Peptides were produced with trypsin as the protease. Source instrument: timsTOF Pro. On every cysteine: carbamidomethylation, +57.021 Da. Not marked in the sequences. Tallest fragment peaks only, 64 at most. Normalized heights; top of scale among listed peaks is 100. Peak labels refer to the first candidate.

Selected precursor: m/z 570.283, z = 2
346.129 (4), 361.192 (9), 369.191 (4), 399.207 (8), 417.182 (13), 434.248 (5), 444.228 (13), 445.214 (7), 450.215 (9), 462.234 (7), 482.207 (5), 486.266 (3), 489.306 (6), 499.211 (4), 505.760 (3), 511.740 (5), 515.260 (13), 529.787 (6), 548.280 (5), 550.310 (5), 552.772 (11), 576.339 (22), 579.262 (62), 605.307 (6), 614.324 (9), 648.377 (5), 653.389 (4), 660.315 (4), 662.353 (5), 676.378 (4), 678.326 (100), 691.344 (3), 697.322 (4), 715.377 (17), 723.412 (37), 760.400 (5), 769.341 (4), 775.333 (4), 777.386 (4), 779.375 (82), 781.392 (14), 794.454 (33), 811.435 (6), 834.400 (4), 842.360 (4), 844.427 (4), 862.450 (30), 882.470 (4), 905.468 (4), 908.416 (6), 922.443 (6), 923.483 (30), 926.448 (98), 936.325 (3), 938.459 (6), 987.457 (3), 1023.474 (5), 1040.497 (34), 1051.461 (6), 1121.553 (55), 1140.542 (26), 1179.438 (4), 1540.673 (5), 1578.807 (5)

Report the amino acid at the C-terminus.
R (arginine).

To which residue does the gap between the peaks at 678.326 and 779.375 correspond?
That is a gap of 101.049, so it matches threonine (T) (residue mass 101.048).

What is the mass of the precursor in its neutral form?
It is 1138.551 Da, since (m/z − 1.00728) × 2 gives that value.

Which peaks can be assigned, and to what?
| m/z | ion |
|---|---|
| 450.215 | y(3) |
| 579.262 | y(4) |
| 678.326 | y(5) |
| 779.375 | y(6) |
| 926.448 | y(7) |
| 1040.497 | y(8) |
| 361.192 | b(3) |
| 462.234 | b(4) |
| 515.260 | y(4)-CH4SO |
| 660.315 | y(5)-H2O |
| 715.377 | y(6)-CH4SO |
| 862.450 | y(7)-CH4SO |
| 908.416 | y(7)-H2O |
| 1023.474 | y(8)-NH3 |
| 511.740 | y(8)-H2O²⁺ |
| 444.228 | b(4)-H2O |
| 445.214 | b(4)-NH3 |

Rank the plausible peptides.
1) VNFTVEQM[+15.9949]R (prob. 0.99)

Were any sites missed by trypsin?
No missed cleavages.

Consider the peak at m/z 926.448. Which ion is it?
m/z: 926.448 | Ion: y(7) | Description: the last 7 residues (FTVEQMR), charge 1+

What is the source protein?
Translation elongation factor aEF-2 (L914_06126, W2JA82), residues 2 to 10.

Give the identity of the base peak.
At m/z 678.326: y(5), corresponding to the last 5 residues (VEQMR), charge 1+.